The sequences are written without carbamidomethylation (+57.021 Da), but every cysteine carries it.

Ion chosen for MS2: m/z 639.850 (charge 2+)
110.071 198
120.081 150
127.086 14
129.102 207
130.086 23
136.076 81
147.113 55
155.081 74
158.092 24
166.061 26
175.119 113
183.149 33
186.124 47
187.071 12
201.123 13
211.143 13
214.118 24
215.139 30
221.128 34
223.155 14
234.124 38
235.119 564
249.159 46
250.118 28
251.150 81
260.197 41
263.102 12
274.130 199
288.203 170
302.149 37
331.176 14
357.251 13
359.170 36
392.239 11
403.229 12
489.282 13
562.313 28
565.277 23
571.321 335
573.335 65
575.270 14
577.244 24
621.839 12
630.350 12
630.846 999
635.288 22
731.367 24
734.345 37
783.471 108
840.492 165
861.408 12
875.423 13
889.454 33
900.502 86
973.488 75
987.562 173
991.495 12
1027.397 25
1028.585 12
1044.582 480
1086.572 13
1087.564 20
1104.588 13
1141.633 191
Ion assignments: imm(H) = 110.071, imm(F) = 120.081, int. PG-CO = 127.086, int. PG = 155.081, y(1)-NH3 = 158.092, y(1) = 175.119, int. PL-CO = 183.149, int. PL = 211.143, b(2) = 235.119, b(3)-H2O = 274.130, y(2) = 288.203, int. PGF = 302.149, int. PGFG = 359.170, y(7)++ = 392.239, y(11)-H2O++ = 562.313, y(11)++ = 571.321, y(5) = 573.335, b(6)-H2O = 575.270, precursor-H2O++ = 630.846, y(7) = 783.471, y(8) = 840.492, b(10)-H2O = 973.488, y(9) = 987.562, b(10) = 991.495, y(10) = 1044.582, b(11)-H2O = 1086.572, b(11) = 1104.588, y(11) = 1141.633
Rank 1: HPGFGPLGVELR (confidence 0.99)
Intensity explained: 78%; Species: Homo sapiens; Precursor neutral mass: 1277.685 Da

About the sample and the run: The sample originates from Homo sapiens. Peptides were fragmented with HCD.